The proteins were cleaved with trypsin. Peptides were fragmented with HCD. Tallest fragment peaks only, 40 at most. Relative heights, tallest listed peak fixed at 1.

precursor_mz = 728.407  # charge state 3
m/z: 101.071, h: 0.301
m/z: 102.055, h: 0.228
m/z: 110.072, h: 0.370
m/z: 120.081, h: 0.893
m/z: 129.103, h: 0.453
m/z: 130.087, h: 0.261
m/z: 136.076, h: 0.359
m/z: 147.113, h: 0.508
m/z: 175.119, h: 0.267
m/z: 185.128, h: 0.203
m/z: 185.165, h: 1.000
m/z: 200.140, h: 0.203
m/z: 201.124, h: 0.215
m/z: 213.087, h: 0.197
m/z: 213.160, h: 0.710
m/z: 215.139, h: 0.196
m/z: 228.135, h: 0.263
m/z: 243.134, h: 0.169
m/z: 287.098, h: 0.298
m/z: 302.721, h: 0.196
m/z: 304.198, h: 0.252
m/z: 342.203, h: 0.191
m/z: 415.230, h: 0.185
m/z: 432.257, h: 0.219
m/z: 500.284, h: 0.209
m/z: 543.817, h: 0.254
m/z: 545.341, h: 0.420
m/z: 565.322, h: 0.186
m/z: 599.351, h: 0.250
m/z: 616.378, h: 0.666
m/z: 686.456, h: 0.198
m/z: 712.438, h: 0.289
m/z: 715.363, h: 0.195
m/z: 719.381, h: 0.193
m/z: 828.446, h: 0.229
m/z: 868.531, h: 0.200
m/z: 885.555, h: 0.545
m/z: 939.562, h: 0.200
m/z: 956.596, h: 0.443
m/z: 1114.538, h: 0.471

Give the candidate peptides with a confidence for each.
VIESTQGLGNDLAGVLALQR[Deamidated]K
Chance of being right: 99%

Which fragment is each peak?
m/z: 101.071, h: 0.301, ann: immonium Q
m/z: 102.055, h: 0.228, ann: immonium E
m/z: 110.072, h: 0.370, ann: ?
m/z: 120.081, h: 0.893, ann: ?
m/z: 129.103, h: 0.453, ann: y1-H2O
m/z: 130.087, h: 0.261, ann: y1-NH3
m/z: 136.076, h: 0.359, ann: ?
m/z: 147.113, h: 0.508, ann: y1
m/z: 175.119, h: 0.267, ann: ?
m/z: 185.128, h: 0.203, ann: internal-LA
m/z: 185.165, h: 1.000, ann: a2
m/z: 200.140, h: 0.203, ann: ?
m/z: 201.124, h: 0.215, ann: ?
m/z: 213.087, h: 0.197, ann: ?
m/z: 213.160, h: 0.710, ann: b2
m/z: 215.139, h: 0.196, ann: internal-IE-CO
m/z: 228.135, h: 0.263, ann: internal-GLG
m/z: 243.134, h: 0.169, ann: internal-IE
m/z: 287.098, h: 0.298, ann: internal-GND
m/z: 302.721, h: 0.196, ann: ?
m/z: 304.198, h: 0.252, ann: y2
m/z: 342.203, h: 0.191, ann: b3
m/z: 415.230, h: 0.185, ann: y3-NH3
m/z: 432.257, h: 0.219, ann: y3
m/z: 500.284, h: 0.209, ann: ?
m/z: 543.817, h: 0.254, ann: ?
m/z: 545.341, h: 0.420, ann: y4
m/z: 565.322, h: 0.186, ann: ?
m/z: 599.351, h: 0.250, ann: y5-NH3
m/z: 616.378, h: 0.666, ann: y5
m/z: 686.456, h: 0.198, ann: ?
m/z: 712.438, h: 0.289, ann: y6-NH3
m/z: 715.363, h: 0.195, ann: b7
m/z: 719.381, h: 0.193, ann: ?
m/z: 828.446, h: 0.229, ann: b8
m/z: 868.531, h: 0.200, ann: y8-NH3
m/z: 885.555, h: 0.545, ann: y8
m/z: 939.562, h: 0.200, ann: y9-NH3
m/z: 956.596, h: 0.443, ann: y9
m/z: 1114.538, h: 0.471, ann: b11

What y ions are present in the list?
y1, y2, y3, y4, y5, y8 and y9.